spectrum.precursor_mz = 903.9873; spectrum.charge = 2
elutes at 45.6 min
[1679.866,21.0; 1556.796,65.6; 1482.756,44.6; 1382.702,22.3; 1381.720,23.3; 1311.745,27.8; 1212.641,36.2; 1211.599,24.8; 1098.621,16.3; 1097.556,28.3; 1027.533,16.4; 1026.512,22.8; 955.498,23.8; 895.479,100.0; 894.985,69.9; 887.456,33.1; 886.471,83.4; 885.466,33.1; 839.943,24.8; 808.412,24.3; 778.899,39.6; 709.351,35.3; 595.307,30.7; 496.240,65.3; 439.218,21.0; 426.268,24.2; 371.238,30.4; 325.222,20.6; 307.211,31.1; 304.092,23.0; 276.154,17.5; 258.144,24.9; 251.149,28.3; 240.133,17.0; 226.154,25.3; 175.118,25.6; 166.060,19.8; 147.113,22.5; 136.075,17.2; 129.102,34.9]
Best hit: KPVTGLNAAFVNVGYEK [very strong]
Modifications: none | Precursor error: -4.2 ppm | Matched intensity: 62% | Backbone bonds with an ion: 15 of 16 | Precursor neutral mass: 1805.960 Da | Stretches of unproven order: G5-L6
Annotated peaks: 129.10: y1-H2O; 136.08: imm(Y); 147.11: y1; 226.15: b2; 258.14: y2-H2O; 276.15: y2; 307.21: b3-H2O; 325.22: b3; 426.27: b4; 439.22: y3; 496.24: y4; 595.31: y5; 709.35: y6; 808.41: y7; 839.94: y16^2; 894.99: parent-H2O^2; 895.48: parent-NH3^2; 955.50: y8; 1026.51: y9; 1097.56: y10; 1098.62: b11; 1211.60: y11; 1311.75: b13; 1381.72: y13; 1482.76: y14

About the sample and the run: The sample was prepared from Maribacter sp. MAR_2009_72. Sample details: strain: MAR_2009_72 (DSM 29384); material: cells; medium: HaHa_100V with 0.3 g/L casamino acids; treatment: galactose; dose: 2 g/L; time: harvest at OD600 0.25. Protein cleavage by trypsin. Fragmentation was carried out by HCD, with Q Exactive HF as the instrument.